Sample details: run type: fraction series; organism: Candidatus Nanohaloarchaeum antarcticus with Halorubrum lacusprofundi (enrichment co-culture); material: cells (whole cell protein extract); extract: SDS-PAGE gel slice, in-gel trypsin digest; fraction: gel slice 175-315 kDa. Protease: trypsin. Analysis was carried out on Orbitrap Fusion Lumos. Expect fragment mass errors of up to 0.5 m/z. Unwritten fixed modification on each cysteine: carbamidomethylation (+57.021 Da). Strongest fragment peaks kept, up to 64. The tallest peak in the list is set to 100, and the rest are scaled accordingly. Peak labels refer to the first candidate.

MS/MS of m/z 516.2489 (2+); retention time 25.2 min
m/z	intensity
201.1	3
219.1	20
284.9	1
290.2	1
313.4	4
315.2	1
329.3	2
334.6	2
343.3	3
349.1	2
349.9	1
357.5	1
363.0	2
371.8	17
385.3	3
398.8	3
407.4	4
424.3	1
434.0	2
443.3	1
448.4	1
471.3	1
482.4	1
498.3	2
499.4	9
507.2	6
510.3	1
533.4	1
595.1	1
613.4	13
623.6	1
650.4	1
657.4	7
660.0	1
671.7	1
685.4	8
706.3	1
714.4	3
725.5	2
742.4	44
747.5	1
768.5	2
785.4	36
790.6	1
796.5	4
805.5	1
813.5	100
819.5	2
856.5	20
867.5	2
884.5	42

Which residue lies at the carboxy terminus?
Residue: glutamate (E).

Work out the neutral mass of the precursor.
Result 1030.483 Da; calc: (m/z − 1.00728) × 2.

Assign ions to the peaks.
y2 at 219.1; b3 at 385.3; b4 at 499.4; b5 at 685.4; b5^2 at 343.3; b6 at 742.4; b6^2 at 371.8; b7 at 813.5; b7^2 at 407.4; b8 at 884.5; y2-18 at 201.1; y4-18 at 329.3; b7-17 at 796.5; a5 at 657.4; a6 at 714.4; a7 at 785.4; a8 at 856.5; parent-18^2 at 507.2

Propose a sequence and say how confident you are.
RVENWGAAE, very high, 99%